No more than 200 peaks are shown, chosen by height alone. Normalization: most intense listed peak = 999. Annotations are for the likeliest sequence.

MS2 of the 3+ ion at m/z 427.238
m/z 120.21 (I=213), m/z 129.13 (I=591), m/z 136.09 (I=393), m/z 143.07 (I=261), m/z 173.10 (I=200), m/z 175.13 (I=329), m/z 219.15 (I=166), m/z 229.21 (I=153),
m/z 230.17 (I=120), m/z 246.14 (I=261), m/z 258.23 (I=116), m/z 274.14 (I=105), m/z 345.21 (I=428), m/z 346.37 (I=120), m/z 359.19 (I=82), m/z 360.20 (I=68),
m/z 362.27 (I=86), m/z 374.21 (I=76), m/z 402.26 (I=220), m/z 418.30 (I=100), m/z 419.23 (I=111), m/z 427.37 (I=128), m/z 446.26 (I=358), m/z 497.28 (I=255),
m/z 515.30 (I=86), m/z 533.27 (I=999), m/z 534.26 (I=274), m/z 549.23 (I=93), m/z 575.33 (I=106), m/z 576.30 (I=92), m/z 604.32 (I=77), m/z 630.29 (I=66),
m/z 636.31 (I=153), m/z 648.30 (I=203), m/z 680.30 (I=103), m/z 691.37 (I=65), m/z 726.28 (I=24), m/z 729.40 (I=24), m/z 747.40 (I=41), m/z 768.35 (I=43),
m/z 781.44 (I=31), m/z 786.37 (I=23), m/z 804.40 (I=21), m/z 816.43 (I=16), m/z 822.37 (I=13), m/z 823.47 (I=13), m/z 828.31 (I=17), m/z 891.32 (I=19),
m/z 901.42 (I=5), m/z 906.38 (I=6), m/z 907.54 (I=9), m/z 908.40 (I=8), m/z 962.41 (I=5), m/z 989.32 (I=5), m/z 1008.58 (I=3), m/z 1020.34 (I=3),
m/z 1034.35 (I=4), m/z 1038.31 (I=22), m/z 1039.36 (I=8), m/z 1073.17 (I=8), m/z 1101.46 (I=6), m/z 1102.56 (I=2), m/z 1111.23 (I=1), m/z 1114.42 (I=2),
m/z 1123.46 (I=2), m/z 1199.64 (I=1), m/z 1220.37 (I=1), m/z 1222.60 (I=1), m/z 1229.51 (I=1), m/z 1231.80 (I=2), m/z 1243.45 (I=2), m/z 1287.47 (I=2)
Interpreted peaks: 175.13 [y1], 246.14 [y2], 345.21 [y3], 173.10 [y3^2], 446.26 [y4], 533.27 [y5], 804.40 [y8], 648.30 [b6], 747.40 [b7], 374.21 [b7^2], 229.21 [y2-NH3], 515.30 [y5-H2O], 786.37 [y8-H2O], 359.19 [b3-H2O], 630.29 [b6-H2O], 729.40 [b7-H2O], 120.21 [immonium F], 534.26 [y5 iso1]
Candidate: TKFVDGVSTVAR
Assignment confidence: very high, 99%
Other possibilities: none
Bonds covered: 7 of 11 | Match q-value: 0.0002 | From protein: Structural maintenance of chromosomes protein 2 (SMC2, O95347) | Protein positions: 1159-1170 | Taxon: Homo sapiens | Precursor neutral mass: 1278.692 Da | Order not shown by the fragments: T1-V4, D5-G6

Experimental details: The sample material stems from Homo sapiens. GFP-Trap pull-down from transfected HEK cell lysates, on-bead trypsin/LysC digestion, C18 StageTip desalting; nanoLC C18 50 cm, 100 min gradient, Orbitrap Fusion with HCD and ion-trap MS/MS; Sequest HT/Proteome Discoverer search results (.msf). Recorded for this sample: strain: HEK; material: cell lysate; extract: GFP-Trap immunoprecipitation, on-bead trypsin/LysC digest; time: 2 days after transfection. Digested with trypsin. Measured on Orbitrap Fusion (HCD). The fragment scans are low resolution (about ±0.5 m/z).